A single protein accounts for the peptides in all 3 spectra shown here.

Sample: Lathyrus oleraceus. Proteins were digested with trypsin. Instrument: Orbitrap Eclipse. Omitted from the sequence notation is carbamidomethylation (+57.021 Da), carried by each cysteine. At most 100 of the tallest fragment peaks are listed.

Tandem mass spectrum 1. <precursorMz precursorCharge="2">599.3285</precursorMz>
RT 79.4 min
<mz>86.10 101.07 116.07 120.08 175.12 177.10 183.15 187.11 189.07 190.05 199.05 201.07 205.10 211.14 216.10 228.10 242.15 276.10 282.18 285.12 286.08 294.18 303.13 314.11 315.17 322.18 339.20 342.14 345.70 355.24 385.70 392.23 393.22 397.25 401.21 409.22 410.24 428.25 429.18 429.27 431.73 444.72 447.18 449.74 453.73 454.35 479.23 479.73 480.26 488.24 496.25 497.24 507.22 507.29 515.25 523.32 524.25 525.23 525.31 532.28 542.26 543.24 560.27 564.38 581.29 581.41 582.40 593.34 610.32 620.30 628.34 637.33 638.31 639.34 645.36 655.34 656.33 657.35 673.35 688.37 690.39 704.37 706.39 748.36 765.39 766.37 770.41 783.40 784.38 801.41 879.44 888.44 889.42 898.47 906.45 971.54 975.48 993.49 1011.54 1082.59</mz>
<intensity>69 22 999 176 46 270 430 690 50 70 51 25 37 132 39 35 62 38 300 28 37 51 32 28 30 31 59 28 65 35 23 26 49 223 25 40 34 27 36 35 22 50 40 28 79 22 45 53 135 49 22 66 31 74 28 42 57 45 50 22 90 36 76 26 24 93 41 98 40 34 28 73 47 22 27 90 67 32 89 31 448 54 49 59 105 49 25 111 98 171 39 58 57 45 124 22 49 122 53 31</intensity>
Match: GSTNSLLQPIAP
ID confidence: confident, 99%
Fragment ions:
* 116.07 = y1+
* 187.11 = y2+
* 397.25 = y4+
* 525.31 = y5+
* 447.18 = b5+
* 560.27 = b6+
* 673.35 = b7+
* 801.41 = b8+
* 898.47 = b9+
* 1011.54 = b10+
* 1082.59 = b11+
* 282.18 = y3-H2O+
* 228.10 = b3-H2O+
* 342.14 = b4-H2O+
* 429.18 = b5-H2O+
* 542.26 = b6-H2O+
* 543.24 = b6-NH3+
* 655.34 = b7-H2O+
* 656.33 = b7-NH3+
* 783.40 = b8-H2O+
* 784.38 = b8-NH3+
* 532.28 = a6+
* 645.36 = a7+
* 285.12 = internal STN-H2O
* 303.13 = internal STN
* 315.17 = internal NSL
* 339.20 = internal LQP
* 355.24 = internal LLQ
* 410.24 = internal QPIA
* 428.25 = internal NSLL
* 86.10 = Imm-L/I
* 101.07 = Imm-Q

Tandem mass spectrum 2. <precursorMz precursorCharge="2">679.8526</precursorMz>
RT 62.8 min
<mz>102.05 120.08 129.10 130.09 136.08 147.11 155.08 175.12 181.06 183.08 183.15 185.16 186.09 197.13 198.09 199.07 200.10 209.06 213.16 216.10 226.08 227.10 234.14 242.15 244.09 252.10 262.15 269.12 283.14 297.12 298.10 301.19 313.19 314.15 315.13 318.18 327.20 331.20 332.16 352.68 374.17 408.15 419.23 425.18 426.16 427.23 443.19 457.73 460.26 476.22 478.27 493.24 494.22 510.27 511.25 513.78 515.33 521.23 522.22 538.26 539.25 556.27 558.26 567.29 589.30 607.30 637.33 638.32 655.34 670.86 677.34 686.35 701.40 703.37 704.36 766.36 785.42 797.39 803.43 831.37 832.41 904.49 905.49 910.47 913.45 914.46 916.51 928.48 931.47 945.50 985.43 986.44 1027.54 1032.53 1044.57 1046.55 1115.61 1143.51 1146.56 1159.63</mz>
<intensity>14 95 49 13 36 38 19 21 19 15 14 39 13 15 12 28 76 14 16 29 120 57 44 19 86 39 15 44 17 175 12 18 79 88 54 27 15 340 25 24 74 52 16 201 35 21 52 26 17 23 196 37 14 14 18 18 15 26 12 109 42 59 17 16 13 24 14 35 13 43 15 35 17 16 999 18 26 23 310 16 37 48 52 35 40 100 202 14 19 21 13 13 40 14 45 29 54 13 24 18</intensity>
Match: ENAQLVPEFPSK
ID confidence: confident, 99%
Fragment ions:
* 147.11 = y1+
* 234.14 = y2+
* 331.20 = y3+
* 478.27 = y4+
* 607.30 = y5+
* 704.36 = y6+
* 352.68 = y6++
* 803.43 = y7+
* 916.51 = y8+
* 1044.57 = y9+
* 1115.61 = y10+
* 244.09 = b2+
* 315.13 = b3+
* 443.19 = b4+
* 556.27 = b5+
* 655.34 = b6+
* 129.10 = y1-H2O+
* 130.09 = y1-NH3+
* 313.19 = y3-H2O+
* 460.26 = y4-H2O+
* 589.30 = y5-H2O+
* 686.35 = y6-H2O+
* 785.42 = y7-H2O+
* 1027.54 = y9-NH3+
* 513.78 = y9-H2O++
* 226.08 = b2-H2O+
* 297.12 = b3-H2O+
* 298.10 = b3-NH3+
* 425.18 = b4-H2O+
* 426.16 = b4-NH3+
* 538.26 = b5-H2O+
* 539.25 = b5-NH3+
* 637.33 = b6-H2O+
* 638.32 = b6-NH3+
* 102.05 = a1+
* 216.10 = a2+
* 185.16 = internal LV-CO
* 186.09 = internal NA
* 197.13 = internal VP
* 200.10 = internal AQ
* 213.16 = internal LV
* 227.10 = internal PE
* 242.15 = internal QL
* 314.15 = internal NAQ
* 332.16 = internal FPS
* 374.17 = internal PEF
* 427.23 = internal NAQL
* 558.26 = internal PEFPS
* 120.08 = Imm-F

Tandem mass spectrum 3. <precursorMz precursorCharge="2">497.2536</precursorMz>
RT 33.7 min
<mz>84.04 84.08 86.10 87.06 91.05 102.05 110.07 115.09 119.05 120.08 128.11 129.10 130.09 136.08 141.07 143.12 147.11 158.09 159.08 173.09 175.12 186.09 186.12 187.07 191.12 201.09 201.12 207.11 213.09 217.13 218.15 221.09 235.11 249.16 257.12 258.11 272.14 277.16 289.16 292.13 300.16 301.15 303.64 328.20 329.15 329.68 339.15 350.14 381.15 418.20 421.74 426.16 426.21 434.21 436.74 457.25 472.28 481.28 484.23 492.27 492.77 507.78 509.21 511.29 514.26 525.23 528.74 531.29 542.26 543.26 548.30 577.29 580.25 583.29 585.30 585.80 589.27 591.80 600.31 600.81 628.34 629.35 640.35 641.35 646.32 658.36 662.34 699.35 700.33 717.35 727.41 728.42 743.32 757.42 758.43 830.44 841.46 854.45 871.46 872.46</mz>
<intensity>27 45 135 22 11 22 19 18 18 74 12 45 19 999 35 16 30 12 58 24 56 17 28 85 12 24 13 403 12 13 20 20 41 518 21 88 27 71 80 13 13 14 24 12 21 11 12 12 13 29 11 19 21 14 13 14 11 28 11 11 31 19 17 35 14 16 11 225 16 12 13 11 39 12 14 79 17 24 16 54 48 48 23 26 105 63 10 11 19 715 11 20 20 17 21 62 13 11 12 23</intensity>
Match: YIADLENR
ID confidence: confident, 99%
Fragment ions:
* 175.12 = y1+
* 289.16 = y2+
* 418.20 = y3+
* 531.29 = y4+
* 646.32 = y5+
* 717.35 = y6+
* 830.44 = y7+
* 277.16 = b2+
* 158.09 = y1-NH3+
* 272.14 = y2-NH3+
* 514.26 = y4-NH3+
* 699.35 = y6-H2O+
* 700.33 = y6-NH3+
* 249.16 = a2+
* 159.08 = internal AD-CO
* 187.07 = internal AD
* 300.16 = internal IAD
* 84.04 = Imm-E-H2O
* 86.10 = Imm-L/I
* 87.06 = Imm-N
* 102.05 = Imm-E
* 136.08 = Imm-Y

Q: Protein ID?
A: Protein SUPPRESSOR OF QUENCHING 1 (KIW84_030628, A0A9D4XT53, Pisum sativum).

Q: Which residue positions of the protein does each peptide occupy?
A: YIADLENR (410-417), ENAQLVPEFPSK (418-429), GSTNSLLQPIAP (1128-1139).

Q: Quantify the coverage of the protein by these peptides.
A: The sequence coverage is 32 of 1139 residues, equal to 3%.